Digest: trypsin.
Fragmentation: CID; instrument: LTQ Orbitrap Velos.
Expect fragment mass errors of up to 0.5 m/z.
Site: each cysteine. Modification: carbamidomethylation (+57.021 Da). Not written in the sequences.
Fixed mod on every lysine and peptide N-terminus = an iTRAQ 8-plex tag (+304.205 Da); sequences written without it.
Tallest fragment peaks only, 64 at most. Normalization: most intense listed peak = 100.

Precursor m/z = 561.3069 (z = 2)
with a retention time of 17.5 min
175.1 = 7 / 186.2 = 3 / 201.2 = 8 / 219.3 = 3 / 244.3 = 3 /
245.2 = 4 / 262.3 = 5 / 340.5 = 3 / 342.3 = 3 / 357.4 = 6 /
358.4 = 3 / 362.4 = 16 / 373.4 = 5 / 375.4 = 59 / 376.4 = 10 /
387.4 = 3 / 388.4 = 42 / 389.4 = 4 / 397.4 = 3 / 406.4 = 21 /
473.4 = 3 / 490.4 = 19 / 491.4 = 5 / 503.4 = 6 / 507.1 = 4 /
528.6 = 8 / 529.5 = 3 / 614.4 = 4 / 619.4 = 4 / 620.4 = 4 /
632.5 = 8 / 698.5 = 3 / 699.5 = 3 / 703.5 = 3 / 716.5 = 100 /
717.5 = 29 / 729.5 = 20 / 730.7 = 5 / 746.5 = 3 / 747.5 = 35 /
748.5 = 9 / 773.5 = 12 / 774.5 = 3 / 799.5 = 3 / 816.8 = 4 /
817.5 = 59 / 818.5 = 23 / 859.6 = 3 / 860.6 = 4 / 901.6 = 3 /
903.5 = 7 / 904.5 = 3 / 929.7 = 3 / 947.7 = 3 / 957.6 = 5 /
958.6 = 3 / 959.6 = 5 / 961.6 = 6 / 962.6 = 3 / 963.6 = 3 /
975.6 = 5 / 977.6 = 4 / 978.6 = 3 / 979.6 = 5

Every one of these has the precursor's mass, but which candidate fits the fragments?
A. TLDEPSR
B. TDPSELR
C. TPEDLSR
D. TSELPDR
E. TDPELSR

Choose C, TPEDLSR. Compare the matched b and y ions: 8 for A, 5 for B, 14 for C, 6 for D and 9 for E.

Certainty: 0.99
Peak identities: y1 = 175.1, y2-H2O = 244.3, y2-NH3 = 245.2, y2 = 262.3, y3-H2O = 357.4, y3 = 375.4, y3 iso1 = 376.4, b1 = 406.4, y4-NH3 = 473.4, y4 = 490.4, y4 iso1 = 491.4, b2 = 503.4, b3-H2O = 614.4, y5 = 619.4, b3 = 632.5, y6-H2O = 698.5, y6-NH3 = 699.5, y6 = 716.5, y6 iso1 = 717.5, b4-H2O = 729.5, b4-H2O iso1 = 730.7, b4 = 747.5, b4 iso1 = 748.5, b5 = 860.6, b6 = 947.7